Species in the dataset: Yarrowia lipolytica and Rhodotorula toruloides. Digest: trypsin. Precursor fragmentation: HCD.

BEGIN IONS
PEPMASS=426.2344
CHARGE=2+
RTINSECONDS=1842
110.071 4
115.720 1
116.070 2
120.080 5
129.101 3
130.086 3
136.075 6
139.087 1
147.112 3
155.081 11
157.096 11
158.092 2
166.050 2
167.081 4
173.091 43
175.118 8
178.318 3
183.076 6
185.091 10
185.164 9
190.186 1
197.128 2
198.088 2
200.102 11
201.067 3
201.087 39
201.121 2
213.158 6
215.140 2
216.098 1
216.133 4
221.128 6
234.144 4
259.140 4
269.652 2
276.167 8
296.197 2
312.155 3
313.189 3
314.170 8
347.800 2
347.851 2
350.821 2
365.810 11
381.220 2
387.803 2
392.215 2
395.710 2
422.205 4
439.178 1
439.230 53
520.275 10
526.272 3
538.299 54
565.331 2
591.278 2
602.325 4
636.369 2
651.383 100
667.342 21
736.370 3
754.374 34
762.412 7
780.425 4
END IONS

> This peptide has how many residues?
7 amino acid residues.

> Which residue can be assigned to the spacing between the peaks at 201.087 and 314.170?
The step is 113.083; leucine or isoleucine (L/I) has residue mass 113.084 and matches it.

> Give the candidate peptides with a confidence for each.
AQ[+0.9840]LVYTR
Probability correct: 99%
Other possibilities: nothing close

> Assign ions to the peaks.
immonium Y 136.08
y1-NH3+ 158.09
a2+ 173.09
y1+ 175.12
b2-H2O+ 183.08
LV-CO internal 185.16
b2+ 201.09
LV internal 213.16
y2-NH3+ 259.14
y4++ 269.65
y2+ 276.17
b3+ 314.17
y3-NH3+ 422.21
y3+ 439.23
y4+ 538.30
y5+ 651.38
y6-H2O+ 762.41
y6+ 780.43

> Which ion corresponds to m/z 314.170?
Peak at m/z 314.170, assigned b3+: the first 3 residues (AQL), charge 1+.

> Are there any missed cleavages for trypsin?
It has none.

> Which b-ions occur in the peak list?
b2 and b3.

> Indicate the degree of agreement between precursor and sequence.
Calc. m/z 426.2347, error -0.7 ppm.